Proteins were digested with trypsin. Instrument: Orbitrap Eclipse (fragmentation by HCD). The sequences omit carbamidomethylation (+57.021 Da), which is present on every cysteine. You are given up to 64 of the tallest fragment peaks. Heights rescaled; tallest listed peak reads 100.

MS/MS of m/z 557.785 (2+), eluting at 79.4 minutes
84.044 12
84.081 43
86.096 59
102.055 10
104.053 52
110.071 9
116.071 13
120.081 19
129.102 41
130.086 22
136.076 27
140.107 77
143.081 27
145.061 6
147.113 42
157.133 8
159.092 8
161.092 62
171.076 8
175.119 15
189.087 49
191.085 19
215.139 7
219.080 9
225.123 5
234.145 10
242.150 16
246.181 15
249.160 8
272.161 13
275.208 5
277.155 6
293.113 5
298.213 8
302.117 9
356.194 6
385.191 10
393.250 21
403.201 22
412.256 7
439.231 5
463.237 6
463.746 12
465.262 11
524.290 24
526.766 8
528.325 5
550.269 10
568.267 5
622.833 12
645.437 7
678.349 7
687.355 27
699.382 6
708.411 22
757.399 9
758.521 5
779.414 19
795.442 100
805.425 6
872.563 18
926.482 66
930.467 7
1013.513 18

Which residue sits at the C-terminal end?
Lysine, i.e. K.

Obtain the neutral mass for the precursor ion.
1113.555 Da, i.e. (m/z − 1.00728) × 2.

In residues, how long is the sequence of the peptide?
9 amino acid residues.

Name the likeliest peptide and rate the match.
TSMSK[Propionyl]MFVK 90%

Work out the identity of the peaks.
[(147.11, "y1"), (246.18, "y2"), (393.25, "y3"), (524.29, "y4"), (708.41, "y5"), (795.44, "y6"), (926.48, "y7"), (463.75, "y7(2+)"), (1013.51, "y8"), (189.09, "b2"), (129.10, "y1-H2O"), (130.09, "y1-NH3"), (171.08, "b2-H2O"), (302.12, "b3-H2O"), (161.09, "a2"), (191.09, "internal SM-CO"), (219.08, "internal SM"), (272.16, "internal SK[Propionyl]"), (385.19, "internal MSK[Propionyl]-H2O"), (403.20, "internal MSK[Propionyl]"), (463.24, "internal K[Propionyl]MF"), (550.27, "internal SK[Propionyl]MF"), (84.08, "Imm-K-NH3"), (104.05, "Imm-M"), (120.08, "Imm-F")]

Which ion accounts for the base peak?
That peak, m/z 795.442, is y6: the last 6 residues (SKMFVK), charge 1+.

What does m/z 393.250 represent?
Peak m/z 393.250 -> y3: the last 3 residues (FVK), charge 1+.